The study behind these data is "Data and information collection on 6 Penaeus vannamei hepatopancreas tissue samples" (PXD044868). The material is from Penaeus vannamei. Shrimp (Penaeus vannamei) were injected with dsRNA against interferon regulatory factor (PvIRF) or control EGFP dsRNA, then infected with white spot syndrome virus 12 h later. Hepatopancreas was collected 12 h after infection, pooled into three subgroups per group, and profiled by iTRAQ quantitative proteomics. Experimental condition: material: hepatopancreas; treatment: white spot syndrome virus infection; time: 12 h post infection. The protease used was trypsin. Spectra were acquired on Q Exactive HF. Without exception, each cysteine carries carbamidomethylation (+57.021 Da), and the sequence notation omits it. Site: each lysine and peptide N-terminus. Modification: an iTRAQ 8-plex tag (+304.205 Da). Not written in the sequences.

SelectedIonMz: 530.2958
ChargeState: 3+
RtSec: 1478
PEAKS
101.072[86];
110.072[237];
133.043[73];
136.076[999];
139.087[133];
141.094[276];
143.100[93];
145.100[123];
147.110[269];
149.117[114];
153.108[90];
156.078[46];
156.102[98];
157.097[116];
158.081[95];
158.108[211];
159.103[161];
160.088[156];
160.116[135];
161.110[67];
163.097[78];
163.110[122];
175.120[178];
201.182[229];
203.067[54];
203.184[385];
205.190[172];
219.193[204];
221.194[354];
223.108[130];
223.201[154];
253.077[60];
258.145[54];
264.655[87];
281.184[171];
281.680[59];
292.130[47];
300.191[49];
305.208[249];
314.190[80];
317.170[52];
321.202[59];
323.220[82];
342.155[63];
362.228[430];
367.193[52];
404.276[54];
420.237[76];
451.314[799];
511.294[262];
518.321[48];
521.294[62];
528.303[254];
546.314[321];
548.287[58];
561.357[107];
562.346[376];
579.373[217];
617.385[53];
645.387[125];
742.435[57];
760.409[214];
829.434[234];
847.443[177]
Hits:
1) GPSVDSYQK (prob. 0.99)
Mods: only the fixed ones | Calculated mass: 1587.8718 Da | Mass error: -3.9 ppm | From protein: Metalloendopeptidase (C7M84_020532, A0A3R7QAF3) | Species: Penaeus vannamei | Observed mass: 1587.866 Da | Order not fixed by the main ion series: P2-S3
Matched peaks: imm Y at 136.076 | y1 at 451.314 | b1 at 362.228 | y2-NH3 at 562.346 | b3 at 546.314 | b3-H2O at 528.303 | intact tag at 305.208 | b6-H2O at 829.434 | y2 at 579.373 | b5 at 760.409 | b6 at 847.443 | b4 at 645.387 | imm Q at 101.072 | y2-NH3++ at 281.680 | y3 at 742.435 | a4 at 617.385 | a3 at 518.321 | internal-YQ at 292.130